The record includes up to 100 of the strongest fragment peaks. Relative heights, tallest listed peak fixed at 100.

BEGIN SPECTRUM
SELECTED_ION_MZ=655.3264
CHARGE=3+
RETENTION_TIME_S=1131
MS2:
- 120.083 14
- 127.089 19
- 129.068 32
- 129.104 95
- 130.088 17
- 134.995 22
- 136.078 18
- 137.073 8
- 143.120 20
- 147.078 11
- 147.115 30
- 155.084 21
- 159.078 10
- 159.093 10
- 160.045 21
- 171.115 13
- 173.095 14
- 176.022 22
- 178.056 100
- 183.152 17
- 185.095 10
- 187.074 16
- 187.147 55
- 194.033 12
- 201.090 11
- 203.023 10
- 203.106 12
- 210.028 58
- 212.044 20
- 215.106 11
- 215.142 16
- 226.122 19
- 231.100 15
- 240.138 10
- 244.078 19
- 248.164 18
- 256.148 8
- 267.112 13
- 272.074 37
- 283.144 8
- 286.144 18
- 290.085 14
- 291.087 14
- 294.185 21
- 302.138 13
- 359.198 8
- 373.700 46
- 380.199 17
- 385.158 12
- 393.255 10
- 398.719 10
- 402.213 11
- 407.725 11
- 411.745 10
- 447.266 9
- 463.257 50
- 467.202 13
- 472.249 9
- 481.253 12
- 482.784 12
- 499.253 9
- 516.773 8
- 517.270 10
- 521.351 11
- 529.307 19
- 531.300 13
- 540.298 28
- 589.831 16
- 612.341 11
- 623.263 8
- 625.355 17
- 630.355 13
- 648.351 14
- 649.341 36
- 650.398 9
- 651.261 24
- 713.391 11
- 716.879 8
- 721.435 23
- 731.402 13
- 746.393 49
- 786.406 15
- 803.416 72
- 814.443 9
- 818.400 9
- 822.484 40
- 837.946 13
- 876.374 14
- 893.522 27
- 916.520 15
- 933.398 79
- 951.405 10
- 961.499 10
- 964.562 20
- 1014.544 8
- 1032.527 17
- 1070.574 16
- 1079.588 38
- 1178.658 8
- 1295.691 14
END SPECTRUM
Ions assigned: 147.12 (y1), 248.16 (y2), 463.26 (y4), 649.34 (y5), 746.39 (y6), 373.70 (y6^2), 803.42 (y7), 402.21 (y7^2), 1070.57 (y10), 1295.69 (y12), 648.35 (y12^2), 716.88 (y13^2), 837.95 (y15^2), 290.09 (b2), 951.41 (b8), 129.10 (y1-18), 130.09 (y1-17), 359.20 (y3-17), 272.07 (b2-18), 385.16 (b3-18), 651.26 (b5-18), 876.37 (b7-18), 933.40 (b8-18), 467.20 (b8-18^2), 283.14 (internal PQG), 380.20 (internal LEH), 159.09 (imm W)
Plausible peptides: {"EC[Carbamidomethyl]LEHPQGPLGPWSQTK": 0.90}
Modified residues: carbamidomethylation on C2 | Calculated mass: 1962.9258 Da | Mass error: +16.1 ppm | Bond coverage: 11 of 16 | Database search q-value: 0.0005 | Protein: RIKEN cDNA 4930407I10 gene (4930407I10Rik, D3Z5T8) | Organism: Mus musculus | Precursor neutral mass: 1962.957 Da | Order not fixed by the main ion series: E1-C2, L3-E4, P6-Q7, P9-L10, S14-Q15

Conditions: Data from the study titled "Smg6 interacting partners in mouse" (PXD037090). In terms of species, the sample is from Mus musculus. Conditions of this sample: material: testis lysate; treatment: immunoprecipitation with anti-SMG7. Peptides were generated by digestion with trypsin. Mass spectrometer: LTQ Orbitrap Elite. Fragmentation method: HCD.